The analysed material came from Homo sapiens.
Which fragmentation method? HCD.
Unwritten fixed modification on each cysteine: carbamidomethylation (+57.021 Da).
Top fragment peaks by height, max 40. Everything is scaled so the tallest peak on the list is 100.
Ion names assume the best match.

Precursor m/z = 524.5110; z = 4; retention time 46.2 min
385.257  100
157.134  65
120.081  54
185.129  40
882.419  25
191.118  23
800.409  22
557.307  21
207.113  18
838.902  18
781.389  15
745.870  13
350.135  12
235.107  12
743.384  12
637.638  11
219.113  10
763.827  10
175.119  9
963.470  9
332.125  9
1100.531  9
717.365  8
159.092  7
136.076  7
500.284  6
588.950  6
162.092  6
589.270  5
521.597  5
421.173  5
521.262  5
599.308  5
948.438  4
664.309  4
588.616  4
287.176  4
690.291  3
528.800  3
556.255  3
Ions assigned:
F immonium	120.08
Y immonium	136.08
a2	157.13
W immonium	159.09
y1	175.12
b2	185.13
AF-CO internal	191.12
FS-CO internal	207.11
AF internal	219.11
FS internal	235.11
FSD-H2O internal	332.13
FSD internal	350.14
y3	385.26
AFSD internal	421.17
y4	500.28
y14³⁺	521.26
y14³⁺+i	521.60
y5	557.31
y16³⁺	588.62
y16³⁺+i	588.95
y17³⁺	637.64
y12²⁺	717.37
y6	743.38
y13²⁺	745.87
y14²⁺	781.39
y7	800.41
y15²⁺	838.90
y16²⁺	882.42
y8	963.47
y9	1100.53
Proposed sequence: LAFSDAGPHVHYGWGDPIR
Certainty: 99%
Calculated mass: 2094.0072 Da
Cleavages seen: 14 of 18
Protein match: Fibroblast growth factor 19 (FGF19, O95750)
Protein's organism: Homo sapiens
Measured neutral mass: 2094.015 Da